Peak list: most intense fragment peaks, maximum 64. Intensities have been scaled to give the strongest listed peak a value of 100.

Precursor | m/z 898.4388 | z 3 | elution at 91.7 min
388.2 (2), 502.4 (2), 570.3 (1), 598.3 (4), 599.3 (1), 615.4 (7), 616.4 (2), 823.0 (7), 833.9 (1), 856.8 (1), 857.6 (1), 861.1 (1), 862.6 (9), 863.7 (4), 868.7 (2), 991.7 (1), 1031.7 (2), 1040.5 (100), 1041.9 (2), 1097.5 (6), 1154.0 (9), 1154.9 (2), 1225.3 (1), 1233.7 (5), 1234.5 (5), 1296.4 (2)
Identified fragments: b3 = 388.2, b5-NH3 = 598.3, b5-NH3 iso1 = 599.3, b5 = 615.4, b5 iso1 = 616.4, y22 3+ = 823.0, y19 2+ = 1040.5, y21 2+ = 1154.0, y22 2+ = 1233.7
Peptide matches: {"NLC[Carbamidomethyl]NIPC[Carbamidomethyl]SALLSSDITASVNC[Carbamidomethyl]AK[Carbamidomethyl]K": "very weak, 20%", "NLC[Carbamidomethyl]NIPC[Carbamidomethyl]SALLSSD[Carbamidomethyl]ITASVNC[Carbamidomethyl]AKK": "very weak, 15%"}
The doubt is over which residue is modified.
Neutral mass: 2692.295 Da

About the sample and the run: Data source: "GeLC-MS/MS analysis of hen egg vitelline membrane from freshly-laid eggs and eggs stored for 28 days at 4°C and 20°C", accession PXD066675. The origin of the sample is Gallus gallus. The study asks how the proteome of the hen egg vitelline membrane changes during 28 days of egg storage at 4 °C and at 20 °C. Membranes from freshly laid eggs and from stored eggs were pooled (six pools of four eggs per condition) and analysed by label-free GeLC-MS/MS in technical triplicate. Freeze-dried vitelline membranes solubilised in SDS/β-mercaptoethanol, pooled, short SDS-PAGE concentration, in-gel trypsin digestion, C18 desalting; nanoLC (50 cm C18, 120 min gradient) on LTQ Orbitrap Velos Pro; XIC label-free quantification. Conditions of this sample: strain: Lohmann Tradition laying hens; material: egg vitelline membrane; time: 28 days storage; treatment: storage at 4 °C. Protease for the digest: trypsin. Measurements were performed with LTQ Orbitrap Velos as the instrument. MS2 resolution: low (0.5 m/z tolerance).